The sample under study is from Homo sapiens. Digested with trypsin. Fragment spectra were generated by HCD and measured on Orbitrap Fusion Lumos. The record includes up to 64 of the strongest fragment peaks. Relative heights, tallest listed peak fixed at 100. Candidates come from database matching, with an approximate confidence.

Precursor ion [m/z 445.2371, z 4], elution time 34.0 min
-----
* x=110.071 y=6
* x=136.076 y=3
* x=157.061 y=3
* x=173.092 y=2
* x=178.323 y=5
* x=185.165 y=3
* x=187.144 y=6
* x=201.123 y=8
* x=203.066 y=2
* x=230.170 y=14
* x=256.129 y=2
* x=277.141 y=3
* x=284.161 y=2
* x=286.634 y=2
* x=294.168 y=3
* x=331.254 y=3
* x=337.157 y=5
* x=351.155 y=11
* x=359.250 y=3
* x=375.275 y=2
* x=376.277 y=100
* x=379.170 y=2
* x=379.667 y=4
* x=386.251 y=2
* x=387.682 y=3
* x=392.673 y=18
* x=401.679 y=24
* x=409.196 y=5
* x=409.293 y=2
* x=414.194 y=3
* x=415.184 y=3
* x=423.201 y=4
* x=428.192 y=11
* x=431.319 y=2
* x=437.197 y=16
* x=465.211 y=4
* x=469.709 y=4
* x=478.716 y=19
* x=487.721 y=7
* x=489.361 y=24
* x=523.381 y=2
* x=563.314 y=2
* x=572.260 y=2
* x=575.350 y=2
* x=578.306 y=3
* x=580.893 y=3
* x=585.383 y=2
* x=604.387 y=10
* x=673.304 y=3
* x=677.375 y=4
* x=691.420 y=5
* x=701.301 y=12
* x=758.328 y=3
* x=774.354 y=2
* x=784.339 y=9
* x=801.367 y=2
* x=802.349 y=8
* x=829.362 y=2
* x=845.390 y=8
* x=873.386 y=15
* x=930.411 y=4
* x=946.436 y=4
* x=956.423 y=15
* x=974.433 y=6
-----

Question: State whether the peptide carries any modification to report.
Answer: Yes, the peptide is modified: a TMT 6/10/11-plex tag on K13.

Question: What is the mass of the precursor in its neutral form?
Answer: The m/z less the proton mass (1.00728), all multiplied by 4, is 1776.919 Da.

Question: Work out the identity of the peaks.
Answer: y1 (376.277); b6^2+ (401.679); y2 (489.361); b8-18^2+ (478.716); b6-18^2+ (392.673); b7^2+ (437.197); b8-18 (956.423); b7 (873.386); intact tag (230.170); b5 (701.301); b5^2+ (351.155); b7-18^2+ (428.192); y3 (604.387); b6-18 (784.339); a7 (845.390); LS internal (201.123); b6 (802.349); b8^2+ (487.721); imm H (110.071); b8 (974.433); b3 (409.196); y4 (691.420); a8 (946.436); y1-17 (359.250); imm Y (136.076); a5 (673.304); b2-17 (277.141); b2 (294.168); b4 (572.260); b4^2+ (286.634); a6 (774.354); SD internal (203.066); TA internal (173.092)

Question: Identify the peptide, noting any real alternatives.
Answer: HRDYETATLSDIK(tmt), 0.99